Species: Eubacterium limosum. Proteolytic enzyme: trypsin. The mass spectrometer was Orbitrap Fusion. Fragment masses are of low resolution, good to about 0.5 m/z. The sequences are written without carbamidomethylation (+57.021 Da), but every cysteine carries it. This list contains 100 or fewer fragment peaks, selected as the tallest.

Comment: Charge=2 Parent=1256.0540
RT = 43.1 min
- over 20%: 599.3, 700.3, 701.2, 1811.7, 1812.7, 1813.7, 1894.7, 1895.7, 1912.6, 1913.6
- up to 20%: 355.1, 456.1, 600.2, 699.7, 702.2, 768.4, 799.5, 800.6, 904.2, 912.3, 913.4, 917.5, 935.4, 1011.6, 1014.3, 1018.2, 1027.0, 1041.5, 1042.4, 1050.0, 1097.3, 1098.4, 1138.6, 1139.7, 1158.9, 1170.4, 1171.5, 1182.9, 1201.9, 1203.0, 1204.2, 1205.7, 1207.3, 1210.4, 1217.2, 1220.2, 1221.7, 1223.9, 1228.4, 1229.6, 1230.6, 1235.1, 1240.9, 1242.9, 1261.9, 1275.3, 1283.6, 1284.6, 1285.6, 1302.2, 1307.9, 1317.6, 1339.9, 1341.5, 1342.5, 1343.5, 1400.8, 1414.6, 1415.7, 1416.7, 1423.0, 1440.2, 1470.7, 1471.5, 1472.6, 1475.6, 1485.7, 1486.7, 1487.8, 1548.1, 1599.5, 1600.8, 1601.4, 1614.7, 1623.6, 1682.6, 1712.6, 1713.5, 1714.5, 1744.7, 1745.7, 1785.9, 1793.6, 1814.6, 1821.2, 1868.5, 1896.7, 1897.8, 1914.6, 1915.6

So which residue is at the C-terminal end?
It is glutamate (E).

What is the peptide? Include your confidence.
IMDYDECVAMLEELVTPEQPE
How sure: 0.99

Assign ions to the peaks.
599.3: y5, 700.3: y6, 799.5: y7, 912.3: y8, 1041.5: y9, 1170.4: y10, 1283.6: y11, 1414.6: y12, 1485.7: y13, 1744.7: y15, 1097.3: b9, 1228.4: b10, 1341.5: b11, 1470.7: b12, 1599.5: b13, 1712.6: b14, 1811.7: b15, 1912.6: b16, 355.1: y3-H2O, 1210.4: b10-H2O, 1793.6: b15-H2O, 1894.7: b16-H2O, 600.2: y5+i, 701.2: y6+i, 913.4: y8+i, 1042.4: y9+i, 1098.4: b9+i, 1171.5: y10+i, 1229.6: b10+i, 1284.6: y11+i, 1342.5: b11+i, 1471.5: b12+i, 1713.5: b14+i, 1745.7: y15+i, 1812.7: b15+i, 1895.7: b16-H2O+i, 1913.6: b16+i

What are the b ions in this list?
b9, b10, b11, b12, b13, b14, b15 and b16.